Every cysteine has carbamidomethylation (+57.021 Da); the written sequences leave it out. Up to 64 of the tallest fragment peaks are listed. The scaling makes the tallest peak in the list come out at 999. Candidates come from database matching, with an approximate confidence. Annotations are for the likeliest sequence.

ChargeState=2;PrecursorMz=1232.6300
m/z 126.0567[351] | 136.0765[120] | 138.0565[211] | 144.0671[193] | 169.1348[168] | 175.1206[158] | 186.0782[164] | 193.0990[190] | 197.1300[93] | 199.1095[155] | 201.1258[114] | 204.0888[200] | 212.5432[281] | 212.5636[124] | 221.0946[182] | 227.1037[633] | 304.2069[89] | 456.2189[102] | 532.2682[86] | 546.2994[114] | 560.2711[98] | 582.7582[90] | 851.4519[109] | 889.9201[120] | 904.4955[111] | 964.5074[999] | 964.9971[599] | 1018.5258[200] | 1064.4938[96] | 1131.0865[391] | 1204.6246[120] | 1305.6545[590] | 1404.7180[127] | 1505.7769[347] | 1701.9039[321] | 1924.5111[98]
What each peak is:
175.1206 y(1)
546.2994 y(5)
904.4955 y(9)
1018.5258 y(10)
1204.6246 y(11)
1305.6545 y(12)
1404.7180 y(13)
1505.7769 y(14)
1701.9039 y(16)
851.4519 y(16)²⁺
964.5074 y(18)²⁺
221.0946 b(2)
560.2711 b(5)
193.0990 a(2)
138.0565 oxonium HexNAc fragment
144.0671 oxonium HexNAc fragment
186.0782 oxonium HexNAc-H2O
204.0888 oxonium HexNAc
1131.0865 Y0²⁺
169.1348 internal PV-CO
197.1300 internal PV
199.1095 internal PE-CO
201.1258 internal VT
227.1037 internal PE
136.0765 immonium Y
First choice: GYLPEPVTVTWNSGTLTNGVR and O-linked sugar of composition HexNAc1 (+203.079 Da), position not fixed by the fragments
Chance of being right: 0.90
Observed mass: 2463.245 Da

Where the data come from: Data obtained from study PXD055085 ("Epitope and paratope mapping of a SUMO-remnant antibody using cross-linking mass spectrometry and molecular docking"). The biological material was derived from Oryctolagus sp. 'Rabbit_OD'. The protease used was trypsin.